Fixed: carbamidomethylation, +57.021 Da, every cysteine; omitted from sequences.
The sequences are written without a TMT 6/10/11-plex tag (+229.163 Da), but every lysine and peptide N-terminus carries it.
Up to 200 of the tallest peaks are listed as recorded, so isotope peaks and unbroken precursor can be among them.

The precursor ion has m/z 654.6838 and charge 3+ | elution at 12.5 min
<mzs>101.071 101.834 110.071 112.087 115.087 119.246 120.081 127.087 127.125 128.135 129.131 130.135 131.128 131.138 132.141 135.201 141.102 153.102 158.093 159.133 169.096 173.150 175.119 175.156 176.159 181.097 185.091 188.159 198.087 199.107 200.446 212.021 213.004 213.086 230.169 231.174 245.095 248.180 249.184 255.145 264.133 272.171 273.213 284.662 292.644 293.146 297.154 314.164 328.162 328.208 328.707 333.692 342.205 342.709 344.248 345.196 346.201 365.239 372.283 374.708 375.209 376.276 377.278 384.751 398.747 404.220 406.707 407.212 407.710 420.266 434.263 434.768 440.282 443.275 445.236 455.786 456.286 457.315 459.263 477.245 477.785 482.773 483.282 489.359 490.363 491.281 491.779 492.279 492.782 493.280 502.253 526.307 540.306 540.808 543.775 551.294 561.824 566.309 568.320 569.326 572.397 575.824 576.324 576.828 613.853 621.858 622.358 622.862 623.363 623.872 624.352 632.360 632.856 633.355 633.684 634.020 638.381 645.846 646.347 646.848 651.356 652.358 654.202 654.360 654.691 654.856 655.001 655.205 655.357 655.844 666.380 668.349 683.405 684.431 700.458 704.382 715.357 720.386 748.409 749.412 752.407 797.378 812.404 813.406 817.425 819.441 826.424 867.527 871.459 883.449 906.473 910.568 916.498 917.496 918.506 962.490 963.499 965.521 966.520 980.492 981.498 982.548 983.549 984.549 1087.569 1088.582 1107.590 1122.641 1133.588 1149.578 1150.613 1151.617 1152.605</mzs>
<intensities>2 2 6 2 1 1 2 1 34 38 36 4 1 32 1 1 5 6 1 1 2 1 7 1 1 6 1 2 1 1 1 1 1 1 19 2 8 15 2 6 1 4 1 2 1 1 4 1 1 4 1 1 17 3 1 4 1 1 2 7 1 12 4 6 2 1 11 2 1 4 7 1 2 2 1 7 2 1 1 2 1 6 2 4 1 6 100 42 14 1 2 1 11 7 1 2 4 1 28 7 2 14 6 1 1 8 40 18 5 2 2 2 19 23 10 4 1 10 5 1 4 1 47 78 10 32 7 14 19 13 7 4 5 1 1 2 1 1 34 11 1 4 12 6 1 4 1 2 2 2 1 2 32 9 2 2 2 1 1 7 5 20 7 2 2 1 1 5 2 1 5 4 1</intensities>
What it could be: {"RAPEIADPAPM(+15.99)PAQPR": 0.99}
Chemical formula: C82[13C]4H141N24[15N]O25S
Error: -3.1 ppm
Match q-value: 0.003
Order not fixed by the main ion series: R1-A2, P3-E4, P12-Q14
Peak identities: 491.779 -> b7++, 492.279 -> b7++ 13C, 128.135 -> reporter ion, 129.131 -> reporter ion, 127.125 -> reporter ion, 748.409 -> y7-CH4SO, 916.498 -> y9-CH4SO, 131.138 -> reporter ion, 568.320 -> y5, 633.355 -> prec-CH4SO+++, 982.548 -> b7, 230.169 -> cleaved tag, 342.205 -> b4++, 492.782 -> b7++ 13C2, 575.824 -> b9++, 812.404 -> y7, 749.412 -> y7-CH4SO 13C, 540.306 -> b8++, 406.707 -> y7++, 633.684 -> prec-CH4SO+++ 13C, 917.496 -> y9-CH4SO 13C, 245.095 -> internal PM(+15.99), 980.492 -> y9, 434.263 -> b6++, 540.808 -> b8++ 13C, 175.119 -> y1, 374.708 -> y7-CH4SO++, 569.326 -> y5 13C, 983.549 -> b7 13C, 666.380 -> b4-NH3, 482.773 -> b7-H2O++, 576.324 -> b9++ 13C, 813.406 -> y7 13C, 255.145 -> y2-NH3, 683.405 -> b4, 141.102 -> internal AP-CO, 981.498 -> y9 13C, 130.135 -> reporter ion, 819.441 -> y8-CH4SO, 651.356 -> y6-CH4SO, 272.171 -> y2, 297.154 -> internal PAQ, 634.020 -> prec-CH4SO+++ 13C2, 342.709 -> b4++ 13C, 883.449 -> y8, 624.352 -> b10++, 284.662 -> y5++, 918.506 -> y9-CH4SO 13C2, 407.212 -> y7++ 13C, 984.549 -> b7 13C2, 440.282 -> b2-NH3, 551.294 -> y5-NH3, 867.527 -> b6, 112.087 -> Imm-R-NH3, 169.096 -> internal AP, 231.174 -> cleaved tag 13C, 101.071 -> Imm-Q, 398.747 -> b5++, 213.086 -> internal DP, 158.093 -> y1-NH3, 965.521 -> b7-NH3, 715.357 -> y6, 375.209 -> y7-CH4SO++ 13C, 576.828 -> b9++ 13C2, 457.315 -> b2, 493.280 -> b7++ 13C3, 652.358 -> y6-CH4SO 13C, 407.710 -> y7++ 13C2, 966.520 -> b7-NH3 13C, 434.768 -> b6++ 13C, 132.141 -> reporter ion 13C, 333.692 -> b4-NH3++, 185.091 -> internal DP-CO

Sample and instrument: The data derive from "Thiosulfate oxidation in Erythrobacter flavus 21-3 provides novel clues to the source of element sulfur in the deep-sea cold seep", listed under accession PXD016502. Sample origin: Qipengyuania flava. Experimental condition: strain: 21-3; genome: CP032228; material: cells; genotype: wild type; medium: 2216E marine broth in artificial seawater. The enzyme used for digestion was trypsin. MS instrument: Q Exactive Plus | fragmentation: HCD.